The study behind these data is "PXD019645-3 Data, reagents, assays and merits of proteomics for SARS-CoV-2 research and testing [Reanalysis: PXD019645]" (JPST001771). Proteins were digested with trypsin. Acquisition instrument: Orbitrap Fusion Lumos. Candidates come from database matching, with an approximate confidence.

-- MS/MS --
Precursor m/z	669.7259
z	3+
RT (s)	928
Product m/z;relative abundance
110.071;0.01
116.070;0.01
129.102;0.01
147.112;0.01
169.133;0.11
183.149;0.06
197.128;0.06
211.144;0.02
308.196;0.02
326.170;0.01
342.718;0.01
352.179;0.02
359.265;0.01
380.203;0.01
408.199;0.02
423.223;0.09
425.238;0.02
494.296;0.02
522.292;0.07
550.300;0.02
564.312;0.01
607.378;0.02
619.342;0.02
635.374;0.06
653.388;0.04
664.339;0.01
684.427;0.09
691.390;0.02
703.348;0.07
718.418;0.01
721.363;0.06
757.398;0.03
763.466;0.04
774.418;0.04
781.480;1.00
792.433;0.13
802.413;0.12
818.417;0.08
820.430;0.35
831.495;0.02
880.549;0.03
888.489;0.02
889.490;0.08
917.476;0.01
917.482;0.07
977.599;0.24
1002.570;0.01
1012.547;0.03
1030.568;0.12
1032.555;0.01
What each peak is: 147.11 -> y1 | 359.27 -> y3 | 684.43 -> y6 | 342.72 -> y6++ | 781.48 -> y7 | 880.55 -> y8 | 977.60 -> y9 | 550.30 -> b5 | 664.34 -> b6 | 721.36 -> b7 | 820.43 -> b8 | 917.48 -> b9 | 1030.57 -> b10 | 564.31 -> b11++ | 129.10 -> y1-H2O | 763.47 -> y7-H2O | 703.35 -> b7-H2O | 352.18 -> b7-H2O++ | 802.41 -> b8-H2O | 1012.55 -> b10-H2O | 792.43 -> a8 | 889.49 -> a9 | 1002.57 -> a10 | 169.13 -> internal-VP-CO | 183.15 -> internal-PI-CO | 197.13 -> internal-VP | 211.14 -> internal-PI | 308.20 -> internal-PIP | 326.17 -> internal-PLD | 408.20 -> internal-HNGV | 423.22 -> internal-PPLD | 425.24 -> internal-PLDV | 522.29 -> internal-PPLDV | 619.34 -> internal-PVPPLD | 635.37 -> internal-PPLDVL | 110.07 -> imm(H)
Candidate peptides: {"EGLLHNGVPIPVPPLDVLK": 0.99}
Modified residues: none; Chemical formula: C94H155N23O25; Theoretical neutral mass: 2006.1564 Da; Matched intensity: 90%; Backbone bonds with an ion: 11 of 18; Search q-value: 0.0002; Observed mass: 2006.156 Da; Residues whose order the peaks leave open: E1-H5, P14-D16, V17-L18